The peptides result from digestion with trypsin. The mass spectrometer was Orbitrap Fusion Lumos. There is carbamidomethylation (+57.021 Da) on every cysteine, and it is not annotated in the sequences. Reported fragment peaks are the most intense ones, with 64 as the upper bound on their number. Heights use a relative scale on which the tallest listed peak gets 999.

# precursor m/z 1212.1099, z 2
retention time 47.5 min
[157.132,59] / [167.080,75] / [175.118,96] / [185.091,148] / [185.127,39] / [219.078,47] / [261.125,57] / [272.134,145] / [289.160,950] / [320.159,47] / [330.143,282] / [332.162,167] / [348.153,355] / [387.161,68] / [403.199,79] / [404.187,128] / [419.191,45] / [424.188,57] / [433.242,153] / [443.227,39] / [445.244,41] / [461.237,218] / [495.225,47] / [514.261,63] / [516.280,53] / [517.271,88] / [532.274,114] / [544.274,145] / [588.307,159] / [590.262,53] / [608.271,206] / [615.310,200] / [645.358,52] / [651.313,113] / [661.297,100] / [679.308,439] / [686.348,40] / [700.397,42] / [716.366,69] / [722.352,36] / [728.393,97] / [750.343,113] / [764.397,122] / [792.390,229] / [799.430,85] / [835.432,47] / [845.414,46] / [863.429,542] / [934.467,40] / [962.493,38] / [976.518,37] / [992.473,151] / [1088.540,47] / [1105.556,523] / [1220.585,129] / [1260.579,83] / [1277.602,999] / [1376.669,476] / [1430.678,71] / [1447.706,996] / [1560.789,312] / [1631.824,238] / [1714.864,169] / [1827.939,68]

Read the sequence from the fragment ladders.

Neutral precursor mass: 2422.205 Da, from m/z 1212.1099 at charge 2+.

Beginning at water plus a proton (19.018), read the y ions from the C-terminus:
y1 175.118: +156.100 = R
y2 289.160: +114.042 = N
y3 404.187: +115.027 = D
y4 517.271: +113.084 = L/I
y5 588.307: +71.036 = A
y6 716.366: +128.059 = Q
y8 992.473: +276.107 = possibly E + F
y9 1105.556: +113.083 = L/I
y10 1220.585: +115.029 = D
y11 1277.602: +57.017 = G
y12 1376.669: +99.067 = V
y13 1447.706: +71.037 = A
y15 1631.824: +184.118 = possibly A + L/I
Intact peptide (MH+) less the final y ion: 791.39 = unidentified residues

From a start of one proton (1.007), the b ions read from the N-terminal end:
b2 185.127: +184.120 = possibly A + L/I
b(n) 532.274: +347.147 = unidentified residues
b(n) 645.358: +113.084 = L/I
b(n) 792.390: +147.032 = M(+15.99)
b(n) 863.429: +71.039 = A
b(n) 976.518: +113.089 = L/I
b(n) 1560.789: +584.271 = unidentified residues

The complement of y 992.473 lies 129.04 from b 1560.789: E
The complement of y 716.366 lies 147.06 from b 1560.789: F

From these steps alone: [184.120 Da][347.147 Da]LM[Oxidation]ALAVGDLEFQALDNR. L is written for L/I.

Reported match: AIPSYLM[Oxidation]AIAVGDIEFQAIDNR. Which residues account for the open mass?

184.120 = AI (calculated 184.121)
347.147 = PSY (calculated 347.148)
Its calculated mass is 2422.220 Da, and the precursor gives 2422.205.

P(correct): 99%
Interpreted peaks:
157.13 → a2
167.08 → internal PS-H2O
175.12 → y1
185.09 → internal PS
185.13 → b2
219.08 → internal M[Oxidation]A
261.13 → internal LM[Oxidation]
272.13 → y2-NH3
289.16 → y2
330.14 → internal PSY-H2O
332.16 → internal LM[Oxidation]A
348.15 → internal PSY
387.16 → y3-NH3
403.20 → internal M[Oxidation]AIA
404.19 → y3
424.19 → internal YLM[Oxidation]
445.24 → internal LM[Oxidation]AI
461.24 → internal IPSY
495.23 → internal YLM[Oxidation]A
514.26 → b5-H2O
517.27 → y4
532.27 → b5
588.31 → y5
608.27 → internal PSYLM[Oxidation]
645.36 → b6
679.31 → internal PSYLM[Oxidation]A
716.37 → y6
728.39 → b7-CH4SO
764.40 → a7
792.39 → b7
799.43 → b8-CH4SO
835.43 → a8
845.41 → b8-H2O
863.43 → b8
976.52 → b9
992.47 → y8
1088.54 → y9-NH3
1105.56 → y9
1220.59 → y10
1260.58 → y11-NH3
1277.60 → y11
1376.67 → y12
1430.68 → y13-NH3
1447.71 → y13
1560.79 → b15
1631.82 → y15
1714.86 → y16-CH4SO
1827.94 → y17-CH4SO